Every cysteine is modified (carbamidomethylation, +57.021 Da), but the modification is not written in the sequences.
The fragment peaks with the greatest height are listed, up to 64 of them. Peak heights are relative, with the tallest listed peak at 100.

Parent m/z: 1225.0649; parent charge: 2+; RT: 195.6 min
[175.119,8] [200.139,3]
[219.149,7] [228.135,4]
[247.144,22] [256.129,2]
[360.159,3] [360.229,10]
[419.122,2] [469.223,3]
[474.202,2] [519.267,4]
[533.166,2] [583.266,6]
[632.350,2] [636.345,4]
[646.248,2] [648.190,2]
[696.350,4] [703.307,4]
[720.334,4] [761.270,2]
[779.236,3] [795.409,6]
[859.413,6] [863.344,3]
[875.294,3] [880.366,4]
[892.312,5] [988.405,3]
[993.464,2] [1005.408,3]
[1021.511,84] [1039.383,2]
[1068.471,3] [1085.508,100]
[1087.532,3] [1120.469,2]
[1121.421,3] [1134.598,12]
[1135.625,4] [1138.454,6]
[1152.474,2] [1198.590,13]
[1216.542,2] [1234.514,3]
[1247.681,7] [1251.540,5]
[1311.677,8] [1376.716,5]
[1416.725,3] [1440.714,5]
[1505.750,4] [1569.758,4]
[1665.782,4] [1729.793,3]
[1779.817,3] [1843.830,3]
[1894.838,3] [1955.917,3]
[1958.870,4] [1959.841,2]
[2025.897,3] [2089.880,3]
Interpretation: VFIMDNCEELIPEYLNFM[Oxidation]R
Confidence: high
Mods: oxidation on M18; Formula: C109H165N25O33S3; Calculated mass: 2448.1164 Da; Mass error: -0.5 ppm; Share of listed intensity explained: 84%; Protein match: Heat shock protein 90 alpha family class A member 1 (HSP90AA1, A0A674H9R0); Order not fixed by the main ion series: V1-F2, P12-E13, F17-M18
Peak annotations: 175.12 -> y1+ | 469.22 -> y3+ | 583.27 -> y4+ | 696.35 -> y5+ | 859.41 -> y6+ | 1085.51 -> y8+ | 1198.59 -> y9+ | 1311.68 -> y10+ | 1440.71 -> y11+ | 1569.76 -> y12+ | 1729.79 -> y13+ | 1843.83 -> y14+ | 1958.87 -> y15+ | 247.14 -> b2+ | 360.23 -> b3+ | 720.33 -> b6+ | 880.37 -> b7+ | 1138.45 -> b9+ | 1251.54 -> b10+ | 519.27 -> y4-CH4SO+ | 632.35 -> y5-CH4SO+ | 795.41 -> y6-CH4SO+ | 1021.51 -> y8-CH4SO+ | 1134.60 -> y9-CH4SO+ | 1247.68 -> y10-CH4SO+ | 1376.72 -> y11-CH4SO+ | 2025.90 -> y16-CH4SO+ | 703.31 -> b6-NH3+ | 863.34 -> b7-NH3+ | 1121.42 -> b9-NH3+ | 1234.51 -> b10-NH3+ | 219.15 -> a2+ | 1216.54 -> p-NH3++ | 200.14 -> internal LN-CO | 228.14 -> internal LN | 360.16 -> internal IMD | 419.12 -> internal CEE | 474.20 -> internal IMDN | 533.17 -> internal NCEE

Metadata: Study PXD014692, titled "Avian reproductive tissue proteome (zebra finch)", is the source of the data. The sample derives from Taeniopygia guttata. Experimental condition: run type: fraction series; extract: RIPA buffer protein extract, SDS-PAGE in-gel tryptic digest. Proteins were cut into peptides with trypsin. The peptide ions were fragmented by HCD; the mass spectrometer was Q Exactive.